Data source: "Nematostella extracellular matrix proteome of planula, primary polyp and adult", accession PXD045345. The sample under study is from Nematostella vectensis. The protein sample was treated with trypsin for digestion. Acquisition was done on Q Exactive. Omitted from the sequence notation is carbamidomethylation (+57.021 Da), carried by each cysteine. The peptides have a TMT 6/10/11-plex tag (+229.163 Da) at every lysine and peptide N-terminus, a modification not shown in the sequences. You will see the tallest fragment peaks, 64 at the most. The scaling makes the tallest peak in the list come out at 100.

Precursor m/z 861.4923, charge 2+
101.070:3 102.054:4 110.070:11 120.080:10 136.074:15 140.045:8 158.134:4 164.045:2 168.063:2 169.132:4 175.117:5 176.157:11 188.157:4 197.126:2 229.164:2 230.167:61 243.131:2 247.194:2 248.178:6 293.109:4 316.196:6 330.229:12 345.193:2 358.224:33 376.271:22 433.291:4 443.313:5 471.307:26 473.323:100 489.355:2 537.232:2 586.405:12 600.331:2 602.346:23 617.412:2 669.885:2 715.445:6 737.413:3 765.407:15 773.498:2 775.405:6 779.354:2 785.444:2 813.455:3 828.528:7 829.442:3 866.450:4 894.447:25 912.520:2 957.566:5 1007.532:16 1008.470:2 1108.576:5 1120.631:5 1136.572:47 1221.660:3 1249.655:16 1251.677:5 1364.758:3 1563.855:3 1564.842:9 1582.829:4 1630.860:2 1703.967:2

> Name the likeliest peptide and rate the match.
QLMYELEIPK
ID confidence: very strong, 99%

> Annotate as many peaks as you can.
{"Imm-Q": 101.070, "Imm-E": 102.054, "Imm-Y": 136.074, "tag ion": 230.167, "internal EL": 243.131, "internal YE": 293.109, "a1": 330.229, "b1": 358.224, "y1": 376.271, "a2": 443.313, "b2": 471.307, "y2": 473.323, "internal LMYE": 537.232, "y3": 586.405, "b3": 602.346, "y4": 715.445, "a4": 737.413, "b4": 765.407, "y5": 828.528, "a5": 866.450, "b5": 894.447, "y6": 957.566, "b6": 1007.532, "a7": 1108.576, "y7": 1120.631, "b7": 1136.572, "a8": 1221.660, "b8": 1249.655, "y8": 1251.677, "y9": 1364.758}

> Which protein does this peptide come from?
sn-1-specific diacylglycerol lipase ABHD11 (NEMVEDRAFT_v1g94848, A7RV84), residues 83 to 92.